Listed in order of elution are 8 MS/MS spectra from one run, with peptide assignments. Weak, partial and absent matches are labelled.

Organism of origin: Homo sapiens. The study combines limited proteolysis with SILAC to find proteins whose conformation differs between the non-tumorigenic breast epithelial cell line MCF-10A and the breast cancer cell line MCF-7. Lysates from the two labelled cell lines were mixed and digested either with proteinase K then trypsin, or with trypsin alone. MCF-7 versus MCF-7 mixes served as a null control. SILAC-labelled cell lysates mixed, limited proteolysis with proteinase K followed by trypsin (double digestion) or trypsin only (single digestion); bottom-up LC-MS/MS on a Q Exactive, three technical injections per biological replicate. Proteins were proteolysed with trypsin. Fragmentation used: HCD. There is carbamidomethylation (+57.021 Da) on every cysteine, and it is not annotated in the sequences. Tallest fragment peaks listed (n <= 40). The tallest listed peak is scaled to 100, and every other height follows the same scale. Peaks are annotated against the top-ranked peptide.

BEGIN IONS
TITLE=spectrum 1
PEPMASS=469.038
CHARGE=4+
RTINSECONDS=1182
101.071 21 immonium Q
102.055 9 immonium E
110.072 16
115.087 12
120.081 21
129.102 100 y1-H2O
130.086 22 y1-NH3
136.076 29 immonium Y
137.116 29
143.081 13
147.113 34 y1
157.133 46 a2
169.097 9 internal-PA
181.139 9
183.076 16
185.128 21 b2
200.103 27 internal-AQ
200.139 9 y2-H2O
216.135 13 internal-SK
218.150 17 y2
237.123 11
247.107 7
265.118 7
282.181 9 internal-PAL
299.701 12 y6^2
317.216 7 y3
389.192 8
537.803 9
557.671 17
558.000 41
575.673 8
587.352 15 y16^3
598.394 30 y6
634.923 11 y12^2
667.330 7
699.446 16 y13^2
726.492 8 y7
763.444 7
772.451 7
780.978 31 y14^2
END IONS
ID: LAQYESKKAKKPALVAK (99%)
Elemental formula: C86H149N23O23
Monoisotopic mass: 1872.1197 Da

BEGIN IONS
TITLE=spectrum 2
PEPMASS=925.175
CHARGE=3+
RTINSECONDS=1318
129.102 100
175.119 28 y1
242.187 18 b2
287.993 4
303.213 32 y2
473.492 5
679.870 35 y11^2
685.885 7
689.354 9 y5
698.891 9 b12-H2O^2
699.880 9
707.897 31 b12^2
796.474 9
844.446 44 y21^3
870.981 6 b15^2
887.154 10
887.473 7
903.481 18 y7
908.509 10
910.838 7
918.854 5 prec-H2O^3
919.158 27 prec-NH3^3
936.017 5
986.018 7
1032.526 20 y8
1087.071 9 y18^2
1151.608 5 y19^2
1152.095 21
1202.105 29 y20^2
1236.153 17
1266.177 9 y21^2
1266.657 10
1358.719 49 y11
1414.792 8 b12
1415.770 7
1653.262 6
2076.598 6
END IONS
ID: LKKTETQEKNTLPTKETIEQEKR as its M+1 isotope (90%)
Elemental formula: C118H206N34O42
Monoisotopic mass: 2771.5029 Da

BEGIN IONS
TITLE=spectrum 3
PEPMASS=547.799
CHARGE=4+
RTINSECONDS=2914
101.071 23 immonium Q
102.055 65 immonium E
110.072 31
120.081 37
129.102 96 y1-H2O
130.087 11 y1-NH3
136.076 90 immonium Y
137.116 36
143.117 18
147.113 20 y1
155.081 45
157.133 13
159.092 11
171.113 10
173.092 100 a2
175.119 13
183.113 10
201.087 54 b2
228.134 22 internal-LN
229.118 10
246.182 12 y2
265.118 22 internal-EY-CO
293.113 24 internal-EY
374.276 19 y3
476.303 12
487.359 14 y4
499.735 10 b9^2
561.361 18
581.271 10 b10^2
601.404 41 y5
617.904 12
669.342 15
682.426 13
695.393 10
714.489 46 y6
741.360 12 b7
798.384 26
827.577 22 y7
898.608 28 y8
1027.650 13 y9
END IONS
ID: AEGQRQAQEYEALLNIKVK (99%)
Elemental formula: C95H158N28O31
Monoisotopic mass: 2187.1648 Da

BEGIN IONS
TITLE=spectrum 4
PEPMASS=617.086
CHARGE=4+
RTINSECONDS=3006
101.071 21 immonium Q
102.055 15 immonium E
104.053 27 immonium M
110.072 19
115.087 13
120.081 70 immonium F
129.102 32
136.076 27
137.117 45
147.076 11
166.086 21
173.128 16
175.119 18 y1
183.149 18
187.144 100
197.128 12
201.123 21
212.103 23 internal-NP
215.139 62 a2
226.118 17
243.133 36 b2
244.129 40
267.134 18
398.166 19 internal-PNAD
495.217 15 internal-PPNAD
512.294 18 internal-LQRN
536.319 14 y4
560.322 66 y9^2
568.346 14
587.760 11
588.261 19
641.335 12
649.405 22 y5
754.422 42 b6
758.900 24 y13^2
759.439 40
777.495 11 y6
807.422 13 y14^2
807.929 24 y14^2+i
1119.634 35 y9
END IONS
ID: IELQRNPPPNADPNMKLFTIR as its M+1 isotope (90%)
Elemental formula: C109H178N32O31S
Monoisotopic mass: 2463.3056 Da

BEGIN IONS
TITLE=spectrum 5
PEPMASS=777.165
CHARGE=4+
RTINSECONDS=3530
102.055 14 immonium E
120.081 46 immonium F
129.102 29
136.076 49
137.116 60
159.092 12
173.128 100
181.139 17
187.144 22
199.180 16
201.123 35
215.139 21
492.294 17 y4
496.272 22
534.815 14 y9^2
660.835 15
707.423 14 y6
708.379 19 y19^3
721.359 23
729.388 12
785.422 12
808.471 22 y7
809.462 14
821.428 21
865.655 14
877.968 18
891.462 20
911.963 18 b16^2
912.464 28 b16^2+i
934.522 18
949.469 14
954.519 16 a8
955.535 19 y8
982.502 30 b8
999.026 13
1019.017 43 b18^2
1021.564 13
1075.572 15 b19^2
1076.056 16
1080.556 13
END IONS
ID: IHAREIFDSRGNPTVEVDLFTSKGLFR as its M+1 isotope (90%)
Elemental formula: C139H218N40O41
Monoisotopic mass: 3103.6203 Da

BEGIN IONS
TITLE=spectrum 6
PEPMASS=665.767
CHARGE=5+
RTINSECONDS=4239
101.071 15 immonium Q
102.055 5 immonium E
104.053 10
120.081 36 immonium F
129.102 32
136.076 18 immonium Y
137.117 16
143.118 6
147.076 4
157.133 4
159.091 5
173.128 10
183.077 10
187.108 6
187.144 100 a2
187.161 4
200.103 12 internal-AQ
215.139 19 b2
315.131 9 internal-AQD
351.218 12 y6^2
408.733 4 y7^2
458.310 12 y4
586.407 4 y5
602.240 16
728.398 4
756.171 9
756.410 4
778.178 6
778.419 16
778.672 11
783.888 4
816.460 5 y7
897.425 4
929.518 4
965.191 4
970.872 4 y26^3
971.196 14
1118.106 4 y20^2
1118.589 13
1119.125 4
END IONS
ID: TIAQDYGVLKADEGISFRGLFIIDDKGILR as its M+1 isotope (60%)

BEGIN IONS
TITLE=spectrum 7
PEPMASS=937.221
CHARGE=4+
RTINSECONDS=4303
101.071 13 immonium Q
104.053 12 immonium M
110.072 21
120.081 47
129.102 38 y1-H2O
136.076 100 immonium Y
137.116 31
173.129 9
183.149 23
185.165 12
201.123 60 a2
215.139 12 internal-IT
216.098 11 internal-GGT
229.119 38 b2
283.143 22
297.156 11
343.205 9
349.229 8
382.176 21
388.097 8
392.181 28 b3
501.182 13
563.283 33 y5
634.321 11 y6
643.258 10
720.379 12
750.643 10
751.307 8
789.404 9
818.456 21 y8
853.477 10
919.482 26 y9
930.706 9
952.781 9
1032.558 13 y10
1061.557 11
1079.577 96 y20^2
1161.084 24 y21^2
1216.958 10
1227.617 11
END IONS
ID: DLYAN(+0.98)TVLSGGTTMYPGIADRMQKEITALAPSTMK (45%) / DLYANTVLSGGTTMYPGIADRMQKEITALAPSTMK as its M+1 isotope (45%)

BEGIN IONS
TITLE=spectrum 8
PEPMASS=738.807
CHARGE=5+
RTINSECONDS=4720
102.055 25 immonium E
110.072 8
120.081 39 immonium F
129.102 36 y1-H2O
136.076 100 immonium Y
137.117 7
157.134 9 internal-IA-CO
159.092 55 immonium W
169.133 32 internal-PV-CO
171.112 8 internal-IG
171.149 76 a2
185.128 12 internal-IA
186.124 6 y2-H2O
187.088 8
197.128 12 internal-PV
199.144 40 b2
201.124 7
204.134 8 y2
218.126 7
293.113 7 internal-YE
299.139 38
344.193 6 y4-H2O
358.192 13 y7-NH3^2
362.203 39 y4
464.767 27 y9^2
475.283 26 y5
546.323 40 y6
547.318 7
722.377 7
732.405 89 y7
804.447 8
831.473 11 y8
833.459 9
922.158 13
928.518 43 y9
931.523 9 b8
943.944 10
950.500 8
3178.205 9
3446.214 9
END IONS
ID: VVFEQTKVIADNVKDWSKVVLAYEPVWAIGTGK (90%)
Elemental formula: C173H269N41O48
Monoisotopic mass: 3688.9869 Da